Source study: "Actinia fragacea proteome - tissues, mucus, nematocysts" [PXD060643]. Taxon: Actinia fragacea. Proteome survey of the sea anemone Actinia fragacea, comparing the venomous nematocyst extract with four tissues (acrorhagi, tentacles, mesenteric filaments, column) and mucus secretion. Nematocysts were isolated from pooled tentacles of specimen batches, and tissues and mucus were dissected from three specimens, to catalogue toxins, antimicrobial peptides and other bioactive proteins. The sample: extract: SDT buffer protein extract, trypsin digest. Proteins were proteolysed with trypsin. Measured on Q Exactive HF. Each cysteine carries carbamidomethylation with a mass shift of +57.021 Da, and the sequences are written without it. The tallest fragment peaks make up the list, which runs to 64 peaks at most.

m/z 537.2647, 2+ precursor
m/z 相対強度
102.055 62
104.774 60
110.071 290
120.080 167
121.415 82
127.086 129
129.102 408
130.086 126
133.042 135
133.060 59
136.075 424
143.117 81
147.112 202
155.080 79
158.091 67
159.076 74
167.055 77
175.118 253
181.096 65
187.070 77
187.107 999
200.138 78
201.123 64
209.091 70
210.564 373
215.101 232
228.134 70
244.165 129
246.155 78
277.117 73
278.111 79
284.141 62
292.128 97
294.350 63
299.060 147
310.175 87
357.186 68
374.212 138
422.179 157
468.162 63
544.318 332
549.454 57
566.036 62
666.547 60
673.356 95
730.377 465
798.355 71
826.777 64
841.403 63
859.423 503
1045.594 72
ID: DVEGEGIQAR
Est. probability: 99%
Modified residues: none | Molecular formula: C43H72N14O18 | Theoretical neutral mass: 1072.5149 Da | Error: -0.1 ppm | Explained intensity: 44% | Bonds covered: 7 of 9 | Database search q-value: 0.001 | Measured neutral mass: 1072.515 Da
Peak labels:
  102.055 Imm-E
  158.091 y1-NH3
  159.076 internal-EG-CO
  175.118 y1
  187.070 internal-EG
  187.107 a2
  215.101 b2
  246.155 y2
  357.186 y3-NH3
  374.212 y3
  544.318 y5
  673.356 y6
  730.377 y7
  859.423 y8